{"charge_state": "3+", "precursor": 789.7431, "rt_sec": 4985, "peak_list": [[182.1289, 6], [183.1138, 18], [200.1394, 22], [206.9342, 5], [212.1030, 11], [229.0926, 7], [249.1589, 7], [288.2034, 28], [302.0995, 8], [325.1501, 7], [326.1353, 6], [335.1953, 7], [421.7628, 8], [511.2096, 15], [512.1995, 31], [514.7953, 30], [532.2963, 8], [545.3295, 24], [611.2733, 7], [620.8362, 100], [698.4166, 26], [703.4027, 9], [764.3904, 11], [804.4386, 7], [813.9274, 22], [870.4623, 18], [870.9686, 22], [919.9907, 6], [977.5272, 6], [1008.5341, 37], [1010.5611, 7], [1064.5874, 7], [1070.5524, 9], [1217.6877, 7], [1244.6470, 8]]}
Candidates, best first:
- QVDADVLVATDPDADRLGVEIR (prob. 0.90)
Modifications: none; Chemical formula: C100H167N29O37; Theoretical neutral mass: 2366.2078 Da; Precursor error: -0.1 ppm; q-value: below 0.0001; Taxon: Streptococcus mutans
Annotation: 200.14 [a2]; 288.20 [y2]; 302.10 [internal-DAD]; 325.15 [b3-H2O]; 326.14 [b3-NH3]; 335.20 [y6-NH3^2]; 421.76 [y7^2]; 511.21 [b5-H2O]; 512.20 [b5-NH3]; 514.80 [y9^2]; 611.27 [b6-NH3]; 620.84 [y11^2]; 764.39 [y14^2]; 813.93 [y15^2]; 870.46 [y16^2]; 870.97 [y16^2+i]; 919.99 [y17^2]; 977.53 [y18^2]; 1010.56 [y9-H2O]; 1070.55 [y20^2]

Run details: The material is from Streptococcus mutans serotype C. Sample details: material: cytoplasmic membrane; medium: Terleckyj defined medium; genotype: srtA deletion. The digest was prepared with trypsin. The mass spectrometer used for acquisition was Q Exactive HF.